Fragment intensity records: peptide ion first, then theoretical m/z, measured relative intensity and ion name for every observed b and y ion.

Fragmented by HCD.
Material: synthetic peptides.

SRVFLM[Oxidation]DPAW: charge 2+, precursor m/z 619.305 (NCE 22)
MZ = 205.097 | rel_int = 59 | ann = y1
MZ = 244.140 | rel_int = 3 | ann = b2
MZ = 276.134 | rel_int = 6 | ann = y2
MZ = 343.209 | rel_int = 3 | ann = b3
MZ = 373.187 | rel_int = 23 | ann = y3
MZ = 433.215 | rel_int = 8 | ann = b7^2
MZ = 481.742 | rel_int = 26 | ann = b8^2
MZ = 488.214 | rel_int = 15 | ann = y4
MZ = 490.277 | rel_int = 9 | ann = b4
MZ = 517.260 | rel_int = 18 | ann = b9^2
MZ = 603.361 | rel_int = 11 | ann = b5
MZ = 635.249 | rel_int = 7 | ann = y5
MZ = 748.333 | rel_int = 5 | ann = y6
MZ = 750.397 | rel_int = 23 | ann = b6
MZ = 865.424 | rel_int = 38 | ann = b7
MZ = 895.402 | rel_int = 2 | ann = y7
MZ = 962.476 | rel_int = 5 | ann = b8
MZ = 994.470 | rel_int = 3 | ann = y8
MZ = 1033.514 | rel_int = 100 | ann = b9

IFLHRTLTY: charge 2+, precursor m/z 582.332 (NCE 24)
MZ = 182.081 | rel_int = 19 | ann = y1
MZ = 261.160 | rel_int = 75 | ann = b2
MZ = 283.129 | rel_int = 40 | ann = y2
MZ = 374.244 | rel_int = 12 | ann = b3
MZ = 384.729 | rel_int = 7 | ann = b6^2
MZ = 395.714 | rel_int = 25 | ann = y6^2
MZ = 396.213 | rel_int = 8 | ann = y3
MZ = 441.271 | rel_int = 34 | ann = b7^2
MZ = 452.256 | rel_int = 95 | ann = y7^2
MZ = 491.795 | rel_int = 81 | ann = b8^2
MZ = 511.303 | rel_int = 10 | ann = b4
MZ = 525.790 | rel_int = 72 | ann = y8^2
MZ = 653.362 | rel_int = 35 | ann = y5
MZ = 667.404 | rel_int = 9 | ann = b5
MZ = 768.452 | rel_int = 10 | ann = b6
MZ = 790.421 | rel_int = 84 | ann = y6
MZ = 881.536 | rel_int = 31 | ann = b7
MZ = 903.505 | rel_int = 100 | ann = y7
MZ = 982.583 | rel_int = 5 | ann = b8
MZ = 1050.573 | rel_int = 15 | ann = y8

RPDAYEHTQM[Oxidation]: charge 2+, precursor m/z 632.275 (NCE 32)
MZ = 166.053 | rel_int = 29 | ann = y1
MZ = 254.161 | rel_int = 21 | ann = b2
MZ = 294.112 | rel_int = 23 | ann = y2
MZ = 369.188 | rel_int = 45 | ann = b3
MZ = 395.159 | rel_int = 21 | ann = y3
MZ = 435.199 | rel_int = 74 | ann = b7^2
MZ = 440.225 | rel_int = 11 | ann = b4
MZ = 485.723 | rel_int = 73 | ann = b8^2
MZ = 532.218 | rel_int = 18 | ann = y4
MZ = 549.752 | rel_int = 66 | ann = b9^2
MZ = 603.289 | rel_int = 20 | ann = b5
MZ = 661.261 | rel_int = 3 | ann = y5
MZ = 732.331 | rel_int = 100 | ann = b6
MZ = 869.390 | rel_int = 75 | ann = b7
MZ = 895.361 | rel_int = 6 | ann = y7
MZ = 970.438 | rel_int = 28 | ann = b8
MZ = 1010.388 | rel_int = 2 | ann = y8
MZ = 1098.496 | rel_int = 5 | ann = b9

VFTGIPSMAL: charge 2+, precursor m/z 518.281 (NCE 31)
MZ = 132.102 | rel_int = 19 | ann = y1
MZ = 203.139 | rel_int = 25 | ann = y2
MZ = 247.144 | rel_int = 12 | ann = b2
MZ = 334.180 | rel_int = 14 | ann = y3
MZ = 405.213 | rel_int = 11 | ann = b4
MZ = 421.212 | rel_int = 5 | ann = y4
MZ = 518.264 | rel_int = 100 | ann = y5
MZ = 702.382 | rel_int = 4 | ann = b7
MZ = 833.423 | rel_int = 4 | ann = b8

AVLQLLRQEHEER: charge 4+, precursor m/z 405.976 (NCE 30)
MZ = 171.113 | rel_int = 13 | ann = b2
MZ = 175.119 | rel_int = 14 | ann = y1
MZ = 285.635 | rel_int = 3 | ann = y4^2
MZ = 304.162 | rel_int = 16 | ann = y2
MZ = 366.188 | rel_int = 2 | ann = y8^3
MZ = 403.883 | rel_int = 2 | ann = y9^3
MZ = 433.204 | rel_int = 7 | ann = y3
MZ = 446.569 | rel_int = 5 | ann = y10^3
MZ = 484.264 | rel_int = 17 | ann = y11^3
MZ = 492.236 | rel_int = 6 | ann = y7^2
MZ = 517.286 | rel_int = 1 | ann = y12^3
MZ = 548.778 | rel_int = 25 | ann = y8^2
MZ = 570.263 | rel_int = 9 | ann = y4
MZ = 605.320 | rel_int = 100 | ann = y9^2
MZ = 669.350 | rel_int = 69 | ann = y10^2
MZ = 699.306 | rel_int = 2 | ann = y5
MZ = 725.892 | rel_int = 9 | ann = y11^2
MZ = 827.364 | rel_int = 3 | ann = y6